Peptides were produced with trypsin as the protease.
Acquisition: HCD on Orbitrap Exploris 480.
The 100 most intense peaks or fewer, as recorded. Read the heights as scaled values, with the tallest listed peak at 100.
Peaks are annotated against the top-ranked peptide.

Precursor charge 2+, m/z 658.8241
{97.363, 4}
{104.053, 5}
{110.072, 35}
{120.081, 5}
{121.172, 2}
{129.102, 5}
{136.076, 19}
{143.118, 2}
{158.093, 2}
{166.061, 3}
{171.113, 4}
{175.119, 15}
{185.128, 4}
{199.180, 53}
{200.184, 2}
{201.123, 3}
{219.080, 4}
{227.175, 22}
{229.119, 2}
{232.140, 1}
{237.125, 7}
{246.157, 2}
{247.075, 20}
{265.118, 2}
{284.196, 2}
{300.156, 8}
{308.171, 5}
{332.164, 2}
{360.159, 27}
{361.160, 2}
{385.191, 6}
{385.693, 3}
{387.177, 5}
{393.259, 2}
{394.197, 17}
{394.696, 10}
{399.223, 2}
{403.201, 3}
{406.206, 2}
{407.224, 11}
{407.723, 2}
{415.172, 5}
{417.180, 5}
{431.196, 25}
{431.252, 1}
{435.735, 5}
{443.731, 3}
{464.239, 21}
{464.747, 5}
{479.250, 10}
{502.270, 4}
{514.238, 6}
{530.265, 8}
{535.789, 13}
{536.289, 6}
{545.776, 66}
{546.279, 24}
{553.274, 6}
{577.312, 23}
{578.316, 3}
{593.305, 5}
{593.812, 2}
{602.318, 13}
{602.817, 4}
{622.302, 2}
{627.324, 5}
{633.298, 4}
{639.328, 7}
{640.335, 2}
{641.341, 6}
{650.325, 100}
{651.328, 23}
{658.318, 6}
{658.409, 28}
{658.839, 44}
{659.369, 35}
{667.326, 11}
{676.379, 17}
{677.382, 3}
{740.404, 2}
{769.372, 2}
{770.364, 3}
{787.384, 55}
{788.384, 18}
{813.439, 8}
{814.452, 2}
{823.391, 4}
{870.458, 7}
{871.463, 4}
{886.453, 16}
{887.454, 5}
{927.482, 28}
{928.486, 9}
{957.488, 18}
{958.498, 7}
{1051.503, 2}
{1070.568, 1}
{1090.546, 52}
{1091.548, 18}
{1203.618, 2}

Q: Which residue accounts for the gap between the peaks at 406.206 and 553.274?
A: The gap is 147.068, which matches phenylalanine (F), residue mass 147.068.

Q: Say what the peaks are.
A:
650.33: y6
787.38: y7
110.07: immonium H
360.16: b3
431.20: b4
651.33: y6 isotope
247.08: b2
788.38: y7 isotope
957.49: y9
394.20: y7++
886.45: y8
175.12: y1
535.79: y10++
667.33: b6
479.25: y9++
394.70: y7++ isotope
300.16: int DIA
530.27: b5
639.33: a6
958.50: y9 isotope
385.19: y7-H2O++
553.27: y5
536.29: y10++ isotope
887.45: y8 isotope
104.05: immonium M
308.17: int AVH
120.08: immonium F
593.31: y11++
185.13: int IA
219.08: a2
502.27: a5
171.11: int AV
633.30: y6-NH3
770.36: y7-NH3
443.73: y8++
403.20: a4
201.12: int DI-CO
385.69: y7-H2O++ isotope
332.16: a3
399.22: int DIAV
769.37: y7-H2O
406.21: y4
143.12: int AV-CO
229.12: int DI
361.16: b3 isotope
158.09: y1-NH3
593.81: y11++ isotope
284.20: int IAV
640.34: a6 isotope
1070.57: y10
232.14: y2

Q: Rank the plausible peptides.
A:
* MDIAVHPFSSGR, confident, 98%
Probable second peptide in the scan: LIYGGHVISMAR/2 at m/z 658.86, with b2 227.18, y2 246.16, y5 577.31, b6 641.34, y6 676.38, b7 740.40, y7 813.44, y8 870.46, y9 927.48, y10 1090.55